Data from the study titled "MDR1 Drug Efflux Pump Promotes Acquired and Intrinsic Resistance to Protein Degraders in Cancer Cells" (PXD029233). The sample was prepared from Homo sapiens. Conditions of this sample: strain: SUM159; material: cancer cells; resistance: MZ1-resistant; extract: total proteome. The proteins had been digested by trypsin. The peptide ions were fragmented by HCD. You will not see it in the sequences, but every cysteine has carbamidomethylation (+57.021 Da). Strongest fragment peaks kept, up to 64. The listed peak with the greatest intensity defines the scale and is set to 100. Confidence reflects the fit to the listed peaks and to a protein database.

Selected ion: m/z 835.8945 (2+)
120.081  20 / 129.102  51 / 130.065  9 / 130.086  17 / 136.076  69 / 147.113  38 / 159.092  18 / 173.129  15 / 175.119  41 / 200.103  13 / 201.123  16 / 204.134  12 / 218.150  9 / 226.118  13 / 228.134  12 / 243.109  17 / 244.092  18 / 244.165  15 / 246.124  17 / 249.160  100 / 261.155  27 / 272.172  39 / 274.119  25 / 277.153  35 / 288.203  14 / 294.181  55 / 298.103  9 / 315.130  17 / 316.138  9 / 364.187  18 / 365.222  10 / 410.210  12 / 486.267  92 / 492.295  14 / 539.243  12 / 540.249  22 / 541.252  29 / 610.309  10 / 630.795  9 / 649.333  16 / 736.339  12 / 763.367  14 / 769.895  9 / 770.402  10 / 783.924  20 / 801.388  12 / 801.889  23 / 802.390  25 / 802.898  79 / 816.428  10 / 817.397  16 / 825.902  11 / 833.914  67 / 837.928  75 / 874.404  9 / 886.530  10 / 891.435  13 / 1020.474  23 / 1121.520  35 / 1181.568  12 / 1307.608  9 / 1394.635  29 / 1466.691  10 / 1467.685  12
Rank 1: YISWTEQNYPQGGK - confident, 99%
Modified residues: none; Calculated monoisotopic mass: 1669.7736 Da; Error: +0.5 ppm; Explained intensity: 42%; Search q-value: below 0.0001; From protein: Mitotic checkpoint serine/threonine-protein kinase BUB1 beta (BUB1B, O60566); Residues whose order the peaks leave open: Y1-I2, P10-Q11
Fragment ions:
mz,ion
129.10,y1-H2O
130.09,y1-NH3
136.08,imm(Y)
147.11,y1
159.09,imm(W)
204.13,y2
243.11,QGG internal
249.16,a2
261.16,y3
277.15,b2
364.19,b3
486.27,y5
649.33,y6
763.37,y7
874.40,y8-NH3
891.44,y8
1020.47,y9
1121.52,y10
1307.61,y11
1394.64,y12